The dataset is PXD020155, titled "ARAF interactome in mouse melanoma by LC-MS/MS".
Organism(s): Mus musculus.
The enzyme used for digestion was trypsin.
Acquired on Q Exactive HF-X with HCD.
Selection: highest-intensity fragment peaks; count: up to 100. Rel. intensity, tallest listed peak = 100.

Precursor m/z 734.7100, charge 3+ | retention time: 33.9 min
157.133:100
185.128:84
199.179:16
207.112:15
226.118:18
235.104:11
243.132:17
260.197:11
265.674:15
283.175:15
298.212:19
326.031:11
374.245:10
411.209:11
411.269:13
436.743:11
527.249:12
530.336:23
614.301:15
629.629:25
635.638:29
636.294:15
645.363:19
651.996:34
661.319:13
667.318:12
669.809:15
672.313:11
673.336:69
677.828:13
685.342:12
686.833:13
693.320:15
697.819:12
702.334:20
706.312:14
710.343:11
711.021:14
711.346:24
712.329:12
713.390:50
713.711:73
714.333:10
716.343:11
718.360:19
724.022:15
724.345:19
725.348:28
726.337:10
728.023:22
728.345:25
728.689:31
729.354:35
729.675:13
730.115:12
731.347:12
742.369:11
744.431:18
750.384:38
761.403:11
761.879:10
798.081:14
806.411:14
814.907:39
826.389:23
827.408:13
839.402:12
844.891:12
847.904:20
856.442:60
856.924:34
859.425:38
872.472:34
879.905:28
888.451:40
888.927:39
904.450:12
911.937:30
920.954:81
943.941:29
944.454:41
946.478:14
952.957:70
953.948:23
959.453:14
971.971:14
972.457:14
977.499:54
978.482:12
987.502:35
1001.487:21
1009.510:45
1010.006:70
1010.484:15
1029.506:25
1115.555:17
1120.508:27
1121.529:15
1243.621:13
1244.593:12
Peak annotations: a2 157.133 | b2 185.128 | y2 260.197 | y4²⁺ 265.674 | b3 298.212 | y3 374.245 | y7²⁺ 436.743 | y4 530.336 | y15³⁺ 635.638 | y5 645.363 | y16³⁺ 673.336 | y11-NH3²⁺ 677.828 | y6 744.431 | y13-NH3²⁺ 806.411 | y13²⁺ 814.907 | y14-CH4SO²⁺ 856.442 | y14²⁺ 888.451 | y15-CH4SO²⁺ 920.954 | y15-H2O²⁺ 943.941 | y15-NH3²⁺ 944.454 | y15²⁺ 952.957 | b16²⁺ 971.971 | y16-CH4SO²⁺ 977.499 | y8 987.502 | y16²⁺ 1009.510 | y16²⁺ iso1 1010.006 | y10 1243.621
Best match: ALIEM[+15.9949]EKQQQDQVDRNIK
Match probability: 99%
Other contenders: none close
Monoisotopic mass: 2201.1110 Da
Precursor error: -1.3 ppm
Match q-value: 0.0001
Organism: Mus musculus
Measured neutral mass: 2201.108 Da